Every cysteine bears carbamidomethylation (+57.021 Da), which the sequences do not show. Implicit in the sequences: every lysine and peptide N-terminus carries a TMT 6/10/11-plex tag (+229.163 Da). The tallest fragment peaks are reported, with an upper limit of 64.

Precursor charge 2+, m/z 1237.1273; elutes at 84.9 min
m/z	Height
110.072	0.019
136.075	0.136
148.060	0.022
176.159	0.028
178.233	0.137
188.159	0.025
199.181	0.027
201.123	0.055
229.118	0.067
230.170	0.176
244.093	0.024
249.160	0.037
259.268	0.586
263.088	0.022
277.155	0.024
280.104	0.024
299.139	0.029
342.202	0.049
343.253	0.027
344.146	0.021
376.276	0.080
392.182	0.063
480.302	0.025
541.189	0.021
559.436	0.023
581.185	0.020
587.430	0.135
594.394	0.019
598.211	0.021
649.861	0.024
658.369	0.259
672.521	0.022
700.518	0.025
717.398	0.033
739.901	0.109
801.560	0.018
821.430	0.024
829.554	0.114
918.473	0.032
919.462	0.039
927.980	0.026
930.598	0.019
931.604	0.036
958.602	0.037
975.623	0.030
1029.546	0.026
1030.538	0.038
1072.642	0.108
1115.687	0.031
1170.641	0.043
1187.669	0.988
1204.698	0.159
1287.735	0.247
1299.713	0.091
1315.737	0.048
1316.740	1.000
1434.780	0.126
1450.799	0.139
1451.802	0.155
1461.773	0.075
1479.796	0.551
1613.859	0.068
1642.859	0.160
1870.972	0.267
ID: KIEENDQYYLDLLDDE
Confidence in the match: 99%
PTMs: only the fixed ones; Chemical formula: C104[13C]8H171N21[15N]2O39; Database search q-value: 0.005; Residues the ladder does not order: L10-D14
Fragment annotation: imm(Y) = 136.08, y1 = 148.06, tag ion = 230.17, y2 = 263.09, LDL internal = 342.20, LDD internal = 344.15, YLD internal = 392.18, a1 = 559.44, b1 = 587.43, a2 = 672.52, b2 = 700.52, b8++ = 739.90, a3 = 801.56, b9++ = 821.43, b3 = 829.55, a4 = 930.60, b4 = 958.60, b5 = 1072.64, b6-NH3 = 1170.64, b6 = 1187.67, a7 = 1287.74, b7 = 1315.74, b8-NH3 = 1461.77

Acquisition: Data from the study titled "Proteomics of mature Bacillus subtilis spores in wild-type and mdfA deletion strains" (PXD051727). Species of origin: Bacillus subtilis PY79. Sample details: strain: PY79; material: mature spores; extract: high pH reversed-phase peptide fraction; fraction: 1. Protease: trypsin. Acquisition instrument: Orbitrap Fusion.